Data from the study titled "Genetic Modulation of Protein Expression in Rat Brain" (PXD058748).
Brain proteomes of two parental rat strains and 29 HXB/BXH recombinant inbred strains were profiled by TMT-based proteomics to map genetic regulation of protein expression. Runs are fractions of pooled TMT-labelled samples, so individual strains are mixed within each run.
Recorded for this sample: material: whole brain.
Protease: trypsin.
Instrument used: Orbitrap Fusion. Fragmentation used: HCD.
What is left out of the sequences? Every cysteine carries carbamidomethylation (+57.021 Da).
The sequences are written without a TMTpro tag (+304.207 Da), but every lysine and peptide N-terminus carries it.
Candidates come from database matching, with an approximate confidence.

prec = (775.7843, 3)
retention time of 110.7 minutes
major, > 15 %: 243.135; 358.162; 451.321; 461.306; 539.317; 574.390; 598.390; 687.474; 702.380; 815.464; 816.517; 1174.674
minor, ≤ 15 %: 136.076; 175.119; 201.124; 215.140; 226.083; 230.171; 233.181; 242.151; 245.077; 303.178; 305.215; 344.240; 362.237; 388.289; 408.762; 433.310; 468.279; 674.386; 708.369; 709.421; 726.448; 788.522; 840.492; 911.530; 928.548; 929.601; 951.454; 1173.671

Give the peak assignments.
451.321 [y1], 598.390 [y2], 726.448 [y3], 840.492 [y4], 911.530 [y5], 362.237 [b1], 461.306 [b2], 574.390 [b3], 687.474 [b4], 816.517 [b5], 929.601 [b6], 1173.671 [b8], 709.421 [y3-NH3], 433.310 [a2], 788.522 [a5], 215.140 [internal LE-CO], 242.151 [internal LQ], 243.135 [internal LE], 245.077 [internal ED], 358.162 [internal IED], 305.215 [tag ion], 1174.674 [b8 iso1]

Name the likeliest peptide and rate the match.
GVLLEIEDLQANQFK [0.99]
Looks chimeric with: YAYLLESTMNEYIEQR [z=3] - 175.119 [y1], 303.178 [y2], 539.317 [b2], 702.380 [b3], 708.369 [y5], 815.464 [b4], 928.548 [b5], 951.454 [y7]